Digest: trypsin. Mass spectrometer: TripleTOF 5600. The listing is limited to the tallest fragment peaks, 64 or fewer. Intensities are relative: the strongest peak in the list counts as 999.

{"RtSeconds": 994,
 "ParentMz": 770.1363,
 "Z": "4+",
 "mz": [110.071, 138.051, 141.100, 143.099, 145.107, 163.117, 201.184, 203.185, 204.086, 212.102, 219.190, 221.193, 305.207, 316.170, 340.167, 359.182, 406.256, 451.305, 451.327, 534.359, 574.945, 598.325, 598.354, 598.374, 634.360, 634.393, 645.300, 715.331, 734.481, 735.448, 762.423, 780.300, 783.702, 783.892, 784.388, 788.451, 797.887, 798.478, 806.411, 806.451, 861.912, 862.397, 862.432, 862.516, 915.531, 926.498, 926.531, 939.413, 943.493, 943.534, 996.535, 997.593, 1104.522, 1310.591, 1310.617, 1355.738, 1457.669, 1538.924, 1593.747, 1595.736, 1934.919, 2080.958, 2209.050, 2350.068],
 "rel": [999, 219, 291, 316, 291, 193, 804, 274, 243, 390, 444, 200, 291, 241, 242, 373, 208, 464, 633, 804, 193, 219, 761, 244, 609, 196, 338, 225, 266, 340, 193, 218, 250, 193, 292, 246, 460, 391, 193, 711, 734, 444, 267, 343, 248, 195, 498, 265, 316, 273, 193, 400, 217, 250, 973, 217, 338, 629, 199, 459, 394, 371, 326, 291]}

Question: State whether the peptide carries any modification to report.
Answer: Yes. The peptide carries the following: an iTRAQ 8-plex tag on the N-terminus, oxidation on M21 and an iTRAQ 8-plex tag on K22.

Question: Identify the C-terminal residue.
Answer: Lysine, i.e. K.

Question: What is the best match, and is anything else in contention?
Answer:
1) [iTRAQ8plex]-TLDTAHHDDFHQPNFAGASIM[Oxidation]K[iTRAQ8plex], 0.99

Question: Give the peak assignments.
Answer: 110.071 = imm. H; 1310.617 = b9; 534.359 = y2-CH4SO; 598.354 = y2; 861.912 = b12²⁺; 806.451 = b5; 634.360 = b3; 926.531 = y6; 797.887 = b11²⁺; 798.478 = y4; 2080.958 = b15; 645.300 = b14³⁺; 1457.669 = b10; 2209.050 = b17; 2350.068 = b19-NH3; 788.451 = b5-H2O; 1355.738 = y10; 406.256 = b1; 574.945 = b12³⁺

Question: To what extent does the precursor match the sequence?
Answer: Computed m/z 770.1394, giving -4.1 ppm error.

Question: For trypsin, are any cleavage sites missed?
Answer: None present.

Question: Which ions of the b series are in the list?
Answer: b1, b3, b5, b9, b10, b11, b12, b14, b15 and b17.